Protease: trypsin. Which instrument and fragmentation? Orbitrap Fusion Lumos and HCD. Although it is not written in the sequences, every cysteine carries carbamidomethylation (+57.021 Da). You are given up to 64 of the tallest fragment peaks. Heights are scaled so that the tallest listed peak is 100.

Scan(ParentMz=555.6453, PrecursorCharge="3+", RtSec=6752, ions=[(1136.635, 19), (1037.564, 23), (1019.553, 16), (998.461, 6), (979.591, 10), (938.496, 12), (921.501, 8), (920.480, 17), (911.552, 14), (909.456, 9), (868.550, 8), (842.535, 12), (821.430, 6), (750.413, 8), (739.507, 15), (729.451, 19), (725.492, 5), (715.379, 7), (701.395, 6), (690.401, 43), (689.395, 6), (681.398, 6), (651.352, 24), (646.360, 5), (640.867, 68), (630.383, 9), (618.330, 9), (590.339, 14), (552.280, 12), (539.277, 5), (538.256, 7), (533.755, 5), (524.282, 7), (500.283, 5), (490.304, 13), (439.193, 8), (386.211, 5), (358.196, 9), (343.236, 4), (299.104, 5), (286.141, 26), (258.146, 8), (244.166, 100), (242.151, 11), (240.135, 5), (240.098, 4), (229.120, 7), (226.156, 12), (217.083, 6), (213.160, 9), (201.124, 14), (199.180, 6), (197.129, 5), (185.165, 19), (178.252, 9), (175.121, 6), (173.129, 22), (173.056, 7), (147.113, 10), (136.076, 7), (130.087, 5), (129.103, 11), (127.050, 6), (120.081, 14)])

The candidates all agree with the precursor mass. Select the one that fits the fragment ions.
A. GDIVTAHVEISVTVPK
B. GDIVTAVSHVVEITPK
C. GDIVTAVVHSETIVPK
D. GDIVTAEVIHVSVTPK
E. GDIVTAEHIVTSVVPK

Option E, GDIVTAEHIVTSVVPK. Matched b and y ions per candidate: 9 for A, 7 for B, 8 for C, 10 for D and 13 for E.

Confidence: firm, 99%
Peak assignments:
147.113 → y1+ +K
244.166 → y2+ +P
343.236 → y3+ +V
630.383 → y6+ +TSV
729.451 → y7+ +V
842.535 → y8+ +I
979.591 → y9+ +H
490.304 → y9++
590.339 → y11++ +AE
640.867 → y12++ +T
690.401 → y13++ +V
173.056 → b2+ +GD
286.141 → b3+ +I
129.103 → y1-H2O+
130.087 → y1-NH3+
226.156 → y2-H2O+
681.398 → y13-H2O++
539.277 → b6-H2O+
258.146 → a3+
173.129 → internal VT-CO
185.165 → internal IV-CO
197.129 → internal VP
201.124 → internal VT
213.160 → internal IV
229.120 → internal DI
439.193 → internal TAEH